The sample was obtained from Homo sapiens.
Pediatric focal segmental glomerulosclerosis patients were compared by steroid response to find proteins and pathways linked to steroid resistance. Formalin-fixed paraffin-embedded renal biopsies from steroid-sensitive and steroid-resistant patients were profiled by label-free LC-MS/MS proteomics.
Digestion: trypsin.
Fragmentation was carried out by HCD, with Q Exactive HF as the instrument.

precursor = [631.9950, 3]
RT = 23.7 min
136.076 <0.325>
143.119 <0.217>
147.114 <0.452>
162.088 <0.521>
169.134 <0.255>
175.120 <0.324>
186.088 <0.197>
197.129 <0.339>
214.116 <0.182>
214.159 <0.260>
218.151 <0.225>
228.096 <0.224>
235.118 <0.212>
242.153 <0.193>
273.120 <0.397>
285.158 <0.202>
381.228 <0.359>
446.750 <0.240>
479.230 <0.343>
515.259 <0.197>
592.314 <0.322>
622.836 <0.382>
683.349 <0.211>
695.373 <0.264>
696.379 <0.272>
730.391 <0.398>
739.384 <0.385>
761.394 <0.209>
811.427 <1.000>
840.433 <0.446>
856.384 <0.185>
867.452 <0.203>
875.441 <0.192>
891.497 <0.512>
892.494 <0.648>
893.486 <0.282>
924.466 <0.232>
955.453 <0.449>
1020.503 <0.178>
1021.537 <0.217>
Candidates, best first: {"[Carbamidomethyl]-SQSVRPGADVTFIC[Carbamidomethyl]TAK": 0.70}
Assigned peaks: 147.11: y1+, 218.15: y2+, 273.12: b2+, 479.23: y4+, 592.31: y5+, 739.38: y6+, 811.43: y15++, 840.43: b8+, 955.45: b9+